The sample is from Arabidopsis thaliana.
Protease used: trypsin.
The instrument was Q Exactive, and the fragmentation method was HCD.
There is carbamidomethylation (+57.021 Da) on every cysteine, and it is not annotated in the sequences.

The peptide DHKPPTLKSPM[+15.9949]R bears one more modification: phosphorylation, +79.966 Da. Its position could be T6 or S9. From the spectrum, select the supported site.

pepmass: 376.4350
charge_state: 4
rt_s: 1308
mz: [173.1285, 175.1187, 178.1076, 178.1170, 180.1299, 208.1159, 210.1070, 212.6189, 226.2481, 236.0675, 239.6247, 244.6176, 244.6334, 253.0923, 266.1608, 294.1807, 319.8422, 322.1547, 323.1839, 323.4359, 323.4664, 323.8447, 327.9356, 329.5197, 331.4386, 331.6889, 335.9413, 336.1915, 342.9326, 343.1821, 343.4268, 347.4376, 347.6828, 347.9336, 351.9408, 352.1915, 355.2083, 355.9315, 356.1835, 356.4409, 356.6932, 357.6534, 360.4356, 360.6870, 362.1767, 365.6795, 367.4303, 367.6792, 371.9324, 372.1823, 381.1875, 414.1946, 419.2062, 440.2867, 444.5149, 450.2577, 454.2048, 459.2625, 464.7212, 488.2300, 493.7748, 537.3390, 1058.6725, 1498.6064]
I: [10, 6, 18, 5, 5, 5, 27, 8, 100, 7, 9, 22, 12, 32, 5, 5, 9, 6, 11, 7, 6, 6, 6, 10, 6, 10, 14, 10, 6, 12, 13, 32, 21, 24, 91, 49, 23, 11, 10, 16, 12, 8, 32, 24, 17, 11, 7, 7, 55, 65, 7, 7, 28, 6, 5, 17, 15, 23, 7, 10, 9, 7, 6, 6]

The site is S9: DHKPPTLKS[+79.9663]PM[+15.9949]R. On the basis of y5++ at 357.6534, y6++ at 414.1946 and b8++ at 459.2625, the site that fits is S9, not T6.

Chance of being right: 0.99
Fragment annotation:
- y1+, 175.1187
- y3-CH4SO++, 178.1076
- y3++, 210.1070
- b4++, 239.6247
- y4-H3PO4++, 244.6176
- b2+, 253.0923
- HK internal, 266.1608
- y2+, 322.1547
- precursor-H3PO4++++, 351.9408
- precursor-H3PO4++++ isotope, 352.1915
- y3-CH4SO+, 355.2083
- y5++, 357.6534
- precursor-CH4SO++++, 360.4356
- precursor-CH4SO++++ isotope, 360.6870
- b9+++, 362.1767
- precursor-H2O++++, 371.9324
- precursor-NH3++++, 372.1823
- b3+, 381.1875
- y6++, 414.1946
- y3+, 419.2062
- PTLK internal, 440.2867
- b8-H2O++, 450.2577
- b8++, 459.2625
- y7++, 464.7212
- y4-H3PO4+, 488.2300
- b9-H3PO4++, 493.7748
- PPTLK internal, 537.3390